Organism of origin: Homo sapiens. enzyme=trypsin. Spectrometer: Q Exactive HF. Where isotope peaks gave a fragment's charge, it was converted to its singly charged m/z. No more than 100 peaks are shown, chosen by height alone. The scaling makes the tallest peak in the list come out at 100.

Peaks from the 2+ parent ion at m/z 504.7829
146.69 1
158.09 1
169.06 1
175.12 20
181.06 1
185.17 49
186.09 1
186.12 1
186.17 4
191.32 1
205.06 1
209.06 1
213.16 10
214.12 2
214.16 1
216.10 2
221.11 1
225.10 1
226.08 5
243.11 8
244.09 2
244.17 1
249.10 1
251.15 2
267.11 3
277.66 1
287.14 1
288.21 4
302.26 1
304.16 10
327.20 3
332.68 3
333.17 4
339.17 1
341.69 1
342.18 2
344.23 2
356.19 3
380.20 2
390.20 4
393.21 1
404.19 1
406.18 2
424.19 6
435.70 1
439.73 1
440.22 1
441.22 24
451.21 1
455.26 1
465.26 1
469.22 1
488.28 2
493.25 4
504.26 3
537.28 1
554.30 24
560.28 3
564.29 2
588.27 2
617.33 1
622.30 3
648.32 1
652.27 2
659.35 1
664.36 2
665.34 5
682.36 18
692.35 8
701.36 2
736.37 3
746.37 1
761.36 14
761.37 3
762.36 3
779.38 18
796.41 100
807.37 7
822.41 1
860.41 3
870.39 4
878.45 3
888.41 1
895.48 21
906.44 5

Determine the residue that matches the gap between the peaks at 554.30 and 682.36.
Spacing 128.06 -> glutamine (Q), residue mass 128.06.

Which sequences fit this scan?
{"LVNQLHER": 0.99}

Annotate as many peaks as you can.
158.09 is y1-NH3+, 175.12 is y1+, 185.17 is a2+, 186.12 is int VN-CO, 186.17 is a2+ isotope, 213.16 is b2+, 214.12 is int VN, 214.16 is b2+ isotope, 243.11 is int NQ, 249.10 is int HE-H2O, 251.15 is int LH, 267.11 is int HE, 277.66 is y4++, 287.14 is y2-NH3+, 304.16 is y2+, 327.20 is b3+, 332.68 is y5-H2O++, 333.17 is y5-NH3++, 341.69 is y5++, 342.18 is int VNQ, 356.19 is int NQL, 380.20 is int LHE, 390.20 is y6-NH3++, 424.19 is y3-NH3+, 439.73 is y7-NH3++, 441.22 is y3+, 455.26 is b4+, 493.25 is int NQLH, 537.28 is y4-NH3+, 554.30 is y4+, 664.36 is y5-H2O+, 665.34 is y5-NH3+, 682.36 is y5+, 779.38 is y6-NH3+, 796.41 is y6+, 878.45 is y7-NH3+, 895.48 is y7+

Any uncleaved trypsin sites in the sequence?
None present.